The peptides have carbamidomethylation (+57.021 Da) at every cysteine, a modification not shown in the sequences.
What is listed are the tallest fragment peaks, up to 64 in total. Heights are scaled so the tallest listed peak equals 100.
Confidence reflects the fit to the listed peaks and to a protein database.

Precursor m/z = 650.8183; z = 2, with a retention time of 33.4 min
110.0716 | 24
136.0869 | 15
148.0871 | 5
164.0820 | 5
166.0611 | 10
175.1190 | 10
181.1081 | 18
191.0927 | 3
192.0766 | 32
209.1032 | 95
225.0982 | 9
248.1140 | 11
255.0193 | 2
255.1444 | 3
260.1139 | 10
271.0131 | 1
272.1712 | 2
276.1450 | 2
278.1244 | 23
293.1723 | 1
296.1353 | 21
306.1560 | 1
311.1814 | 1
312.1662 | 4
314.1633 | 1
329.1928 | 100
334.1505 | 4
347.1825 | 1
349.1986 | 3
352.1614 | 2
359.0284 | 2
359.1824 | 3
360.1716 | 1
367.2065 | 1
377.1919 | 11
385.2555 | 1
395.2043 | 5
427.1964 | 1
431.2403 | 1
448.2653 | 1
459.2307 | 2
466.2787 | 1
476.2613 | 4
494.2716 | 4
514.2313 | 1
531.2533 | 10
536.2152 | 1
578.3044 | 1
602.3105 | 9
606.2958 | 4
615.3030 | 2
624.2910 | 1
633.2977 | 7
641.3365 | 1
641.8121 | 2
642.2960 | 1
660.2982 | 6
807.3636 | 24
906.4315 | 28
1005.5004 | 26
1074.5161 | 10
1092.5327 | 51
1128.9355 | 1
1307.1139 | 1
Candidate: AHSVVFESDGPR
Assignment confidence: 0.99
Monoisotopic mass: 1299.6208 Da | Precursor mass error: +1.0 ppm | From protein: Zinc finger protein 516 (ZNF516, Q92618) | Location: 1119-1130
Marked peaks: 110.0716 is immonium H, 175.1190 is y(1), 181.1081 is a(2), 191.0927 is b(2)-H2O, 209.1032 is b(2), 225.0982 is internal-HS, 255.1444 is y(2)-NH3, 272.1712 is y(2), 278.1244 is b(3)-H2O, 296.1353 is b(3), 311.1814 is y(3)-H2O, 312.1662 is y(3)-NH3, 329.1928 is y(3), 367.2065 is a(4), 377.1919 is b(4)-H2O, 395.2043 is b(4), 427.1964 is y(4)-NH3, 466.2787 is a(5), 476.2613 is b(5)-H2O, 494.2716 is b(5), 531.2533 is y(5), 606.2958 is y(11)-H2O^2+, 615.3030 is y(11)^2+, 641.3365 is b(6), 641.8121 is precursor-H2O^2+, 660.2982 is y(6), 807.3636 is y(7), 906.4315 is y(8), 1005.5004 is y(9), 1074.5161 is y(10)-H2O, 1092.5327 is y(10)

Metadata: Sample: Homo sapiens. Enzyme: trypsin. Fragmentation = HCD.